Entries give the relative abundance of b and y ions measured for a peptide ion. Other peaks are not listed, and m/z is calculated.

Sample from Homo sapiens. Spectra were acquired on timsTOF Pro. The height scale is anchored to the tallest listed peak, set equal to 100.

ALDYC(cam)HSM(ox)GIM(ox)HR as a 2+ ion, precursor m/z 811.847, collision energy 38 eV
312.178	100	y(2)
459.213	63	y(3)
623.249	25	b(5)
629.319	95	y(5)
760.308	22	b(6)
776.354	62	y(6)
847.340	71	b(7)
863.386	29	y(7)
1000.445	28	y(8)
1160.476	77	y(9)
1311.517	28	b(11)

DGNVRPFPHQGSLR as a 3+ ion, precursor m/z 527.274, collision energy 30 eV
375.235	27	y(3)
393.698	32	b(7)++
432.257	36	y(4)
442.225	100	b(8)++
471.251	56	y(8)++
510.754	41	b(9)++
519.778	40	y(9)++
542.268	30	b(5)
560.315	52	y(5)
597.828	50	y(10)++
603.294	34	b(11)++
639.321	26	b(6)
647.362	54	y(11)++
697.374	33	y(6)
703.352	27	b(13)++
786.389	87	b(7)
794.427	59	y(7)
883.442	27	b(8)
1020.501	17	b(9)

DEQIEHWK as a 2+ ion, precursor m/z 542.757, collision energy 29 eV
333.192	91	y(2)
373.135	67	b(3)
470.251	100	y(3)
486.219	91	b(4)
599.294	78	y(4)
712.378	76	y(5)
752.321	39	b(6)
840.436	53	y(6)
938.400	44	b(7)

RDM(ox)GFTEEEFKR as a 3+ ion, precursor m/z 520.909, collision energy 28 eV
303.214	23	y(2)
419.171	59	b(3)
450.282	22	y(3)
476.192	100	b(4)
579.325	69	y(4)
623.261	68	b(5)
708.367	57	y(5)
724.308	23	b(6)
837.410	24	y(6)
853.351	11	b(7)
938.458	30	y(7)

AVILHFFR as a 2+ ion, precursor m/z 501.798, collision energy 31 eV
284.197	19	b(3)
322.187	14	y(2)
469.256	73	y(3)
534.340	11	b(5)
606.315	100	y(4)
719.399	73	y(5)
832.483	47	y(6)
931.551	4	y(7)

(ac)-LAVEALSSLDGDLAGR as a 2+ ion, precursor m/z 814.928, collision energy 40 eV
227.139	32	b(2)
303.178	31	y(3)
326.207	88	b(3)
416.262	35	y(4)
455.250	88	b(4)
526.287	100	b(5)
531.289	23	y(5)
588.310	53	y(6)
639.371	35	b(6)
703.337	29	y(7)
726.403	22	b(7)
816.421	31	y(8)
903.453	32	y(9)
990.485	38	y(10)
1041.546	25	b(10)
1103.569	41	y(11)
1174.606	33	y(12)
1213.595	18	b(12)
1303.649	14	y(13)
1402.717	5	y(14)

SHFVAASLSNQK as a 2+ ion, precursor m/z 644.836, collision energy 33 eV
225.098	62	b(2)
275.171	12	y(2)
372.167	100	b(3)
389.214	20	y(3)
471.235	51	b(4)
476.246	22	y(4)
542.272	24	b(5)
589.330	16	y(5)
613.309	20	b(6)
676.362	30	y(6)
700.341	2	b(7)
747.400	26	y(7)
813.425	8	b(8)
818.437	41	y(8)
900.457	7	b(9)
917.505	29	y(9)
1014.500	11	b(10)
1064.573	21	y(10)
1142.559	15	b(11)

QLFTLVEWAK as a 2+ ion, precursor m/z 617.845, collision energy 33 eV
218.150	19	y(2)
242.150	19	b(2)
389.218	12	b(3)
404.229	41	y(3)
490.266	11	b(4)
533.272	40	y(4)
603.350	17	b(5)
632.340	33	y(5)
702.419	7	b(6)
745.424	46	y(6)
831.461	12	b(7)
846.472	100	y(7)
993.540	29	y(8)
1106.625	7	y(9)

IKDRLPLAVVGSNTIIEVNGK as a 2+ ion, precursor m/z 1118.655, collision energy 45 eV
417.246	71	y(4)
546.288	29	y(5)
626.398	61	b(5)
659.372	14	y(6)
772.456	100	y(7)
1105.709	64	b(10)
1131.600	29	y(11)

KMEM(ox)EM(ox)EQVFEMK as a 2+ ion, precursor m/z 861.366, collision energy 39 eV
278.153	8	y(2)
389.185	27	b(3)
407.196	93	y(3)
536.221	18	b(4)
554.264	47	y(4)
653.333	23	y(5)
665.263	10	b(5)
781.391	35	y(6)
910.434	58	y(7)
1069.400	58	b(8)
1168.468	100	b(9)
1315.537	57	b(10)
1444.579	20	b(11)

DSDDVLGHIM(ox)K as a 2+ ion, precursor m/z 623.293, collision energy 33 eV
294.148	62	y(2)
318.093	87	b(3)
407.232	91	y(3)
433.120	68	b(4)
532.189	82	b(5)
544.291	16	y(4)
601.313	100	y(5)
645.273	63	b(6)
714.397	34	y(6)
813.465	74	y(7)
839.353	54	b(8)
928.492	66	y(8)
1043.519	37	y(9)
1099.472	41	b(10)
1130.551	68	y(10)

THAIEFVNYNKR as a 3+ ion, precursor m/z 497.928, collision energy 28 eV
239.114	27	b(2)
303.214	21	y(2)
310.151	59	b(3)
347.685	15	y(5)++
397.219	37	y(6)++
399.711	25	b(7)++
417.257	31	y(3)
423.235	26	b(4)
470.754	21	y(7)++
535.275	25	y(8)++
538.264	16	b(9)++
552.278	100	b(5)
580.320	76	y(4)
627.336	49	y(10)++
659.333	24	b(11)++
694.363	85	y(5)
699.346	56	b(6)
793.432	56	y(6)
798.414	22	b(7)
912.457	24	b(8)
940.500	28	y(7)
1069.542	10	y(8)